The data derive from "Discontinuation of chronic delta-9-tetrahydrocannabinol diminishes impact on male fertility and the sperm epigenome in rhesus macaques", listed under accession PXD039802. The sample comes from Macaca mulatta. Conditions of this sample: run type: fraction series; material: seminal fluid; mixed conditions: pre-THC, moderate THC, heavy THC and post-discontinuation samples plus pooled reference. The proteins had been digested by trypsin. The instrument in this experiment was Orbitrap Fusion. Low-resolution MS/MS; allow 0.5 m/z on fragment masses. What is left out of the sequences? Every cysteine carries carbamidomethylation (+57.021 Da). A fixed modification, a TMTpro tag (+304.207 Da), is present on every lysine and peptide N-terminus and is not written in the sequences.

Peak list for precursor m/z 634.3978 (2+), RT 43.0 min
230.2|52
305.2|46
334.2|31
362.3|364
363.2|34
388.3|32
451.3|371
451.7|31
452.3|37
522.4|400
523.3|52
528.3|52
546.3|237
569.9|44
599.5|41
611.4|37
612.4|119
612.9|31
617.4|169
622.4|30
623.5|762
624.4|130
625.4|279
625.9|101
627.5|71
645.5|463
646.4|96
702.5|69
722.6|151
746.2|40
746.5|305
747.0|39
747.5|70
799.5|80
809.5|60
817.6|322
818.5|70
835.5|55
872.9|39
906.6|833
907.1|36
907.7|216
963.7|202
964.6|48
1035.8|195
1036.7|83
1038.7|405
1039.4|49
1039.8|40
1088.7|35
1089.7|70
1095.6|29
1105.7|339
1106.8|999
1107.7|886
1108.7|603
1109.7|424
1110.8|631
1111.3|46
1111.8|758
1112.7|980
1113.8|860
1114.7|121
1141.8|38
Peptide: GPSVTAK
Certainty: 0.99
Not ruled out: none close
Molecular formula: C44[13C]14H100N10[15N]4O16
Calculated mass: 1266.7793 Da
Precursor mass error: +1.4 ppm
Share of listed intensity explained: 37%
Cleavages seen: 6 of 6
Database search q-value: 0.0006
From protein: Peptidyl-prolyl cis-trans isomerase (PPIC, F7BC33)
Location: 33-39
Taxon: Macaca mulatta
Precursor neutral mass: 1266.781 Da
Fragment annotation: 906.6: y6, 623.5: y3, 645.5: b4, 522.4: y2, 451.3: y1, 362.3: b1, 817.6: b6, 746.5: b5, 625.4: precursor-H2O^2, 546.3: b3, 617.4: a4, 722.6: y4, 624.4: y3 M+1, 646.4: b4 M+1, 799.5: b6-H2O, 627.5: b4-H2O, 818.5: b6 M+1, 809.5: y5, 528.3: b3-H2O, 523.3: y2 M+1, 363.2: b1 M+1, 334.2: a1